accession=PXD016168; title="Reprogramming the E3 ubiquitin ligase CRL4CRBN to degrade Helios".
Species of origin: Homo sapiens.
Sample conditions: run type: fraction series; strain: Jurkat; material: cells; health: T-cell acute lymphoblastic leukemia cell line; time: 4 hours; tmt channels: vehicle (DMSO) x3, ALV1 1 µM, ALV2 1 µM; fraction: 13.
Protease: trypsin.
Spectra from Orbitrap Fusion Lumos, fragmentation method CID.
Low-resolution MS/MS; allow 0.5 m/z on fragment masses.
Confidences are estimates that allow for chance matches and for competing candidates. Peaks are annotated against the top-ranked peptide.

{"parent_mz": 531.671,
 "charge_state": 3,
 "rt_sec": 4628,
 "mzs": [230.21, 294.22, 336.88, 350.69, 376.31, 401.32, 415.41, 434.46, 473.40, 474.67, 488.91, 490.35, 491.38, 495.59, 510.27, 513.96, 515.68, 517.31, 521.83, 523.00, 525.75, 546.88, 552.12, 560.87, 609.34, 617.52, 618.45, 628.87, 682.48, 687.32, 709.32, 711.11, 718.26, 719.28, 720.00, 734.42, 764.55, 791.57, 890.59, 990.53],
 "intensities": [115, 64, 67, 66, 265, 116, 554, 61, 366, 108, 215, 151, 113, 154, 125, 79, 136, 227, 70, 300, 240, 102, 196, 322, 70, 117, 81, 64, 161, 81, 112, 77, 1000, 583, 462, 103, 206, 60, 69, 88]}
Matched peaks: 294.22 [b1++], 350.69 [b2++], 376.31 [y1], 415.41 [b3++], 473.40 [y2], 488.91 [b4++], 517.31 [b5++], 525.75 [precursor-H2O+++], 552.12 [b6-H2O++], 560.87 [b6++], 609.34 [b7++], 617.52 [y4], 682.48 [b2-H2O], 764.55 [y5]
Likeliest peptide: (tmt)-K(tmt)LEFGSPK(tmt)
Conf.: 99%
Mods: a TMT 6/10/11-plex tag on the N-terminus, a TMT 6/10/11-plex tag on K1 and a TMT 6/10/11-plex tag on K8
Monoisotopic mass: 1591.9906 Da
Explained intensity: 41%
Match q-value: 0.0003
Organism: Homo sapiens